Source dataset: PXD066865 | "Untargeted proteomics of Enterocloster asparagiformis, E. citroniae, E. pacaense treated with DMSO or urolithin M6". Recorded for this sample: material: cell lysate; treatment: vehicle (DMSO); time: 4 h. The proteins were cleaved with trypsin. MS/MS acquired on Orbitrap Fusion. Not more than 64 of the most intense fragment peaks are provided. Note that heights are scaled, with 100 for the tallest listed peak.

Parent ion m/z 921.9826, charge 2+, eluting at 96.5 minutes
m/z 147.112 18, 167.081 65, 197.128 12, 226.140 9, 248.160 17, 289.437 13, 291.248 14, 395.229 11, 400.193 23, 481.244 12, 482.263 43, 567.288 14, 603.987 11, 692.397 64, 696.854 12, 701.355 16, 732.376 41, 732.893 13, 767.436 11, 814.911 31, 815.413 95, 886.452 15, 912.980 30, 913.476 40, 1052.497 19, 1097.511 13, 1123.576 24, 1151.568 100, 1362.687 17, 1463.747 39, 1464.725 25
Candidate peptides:
1) RQDTSIYSTVPISFTK | near certain, 99%
PTMs: none
Chemical formula: C82H131N21O27
Mass error: -0.9 ppm
Intensity explained: 50%
Cleavages seen: 8 of 15
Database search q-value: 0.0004
From protein: Chaperone protein DnaJ (dnaJ, C0D4R4)
Species: [Clostridium] asparagiforme
Observed mass: 1841.951 Da
Order not fixed by the main ion series: R1-D3, T4-I6, Y7-T9, P11-I12
Fragment ions:
m/z 147.112 18 <y1>, 167.081 65 <n/a>, 197.128 12 <int. VP>, 226.140 9 <n/a>, 248.160 17 <y2>, 289.437 13 <n/a>, 291.248 14 <n/a>, 395.229 11 <y3>, 400.193 23 <b3>, 481.244 12 <n/a>, 482.263 43 <y4>, 567.288 14 <b10-H2O 2+>, 603.987 11 <n/a>, 692.397 64 <y6>, 696.854 12 <n/a>, 701.355 16 <b6>, 732.376 41 <n/a>, 732.893 13 <n/a>, 767.436 11 <n/a>, 814.911 31 <n/a>, 815.413 95 <n/a>, 886.452 15 <n/a>, 912.980 30 <parent-H2O 2+>, 913.476 40 <parent-NH3 2+>, 1052.497 19 <b9>, 1097.511 13 <n/a>, 1123.576 24 <a10>, 1151.568 100 <b10>, 1362.687 17 <n/a>, 1463.747 39 <n/a>, 1464.725 25 <n/a>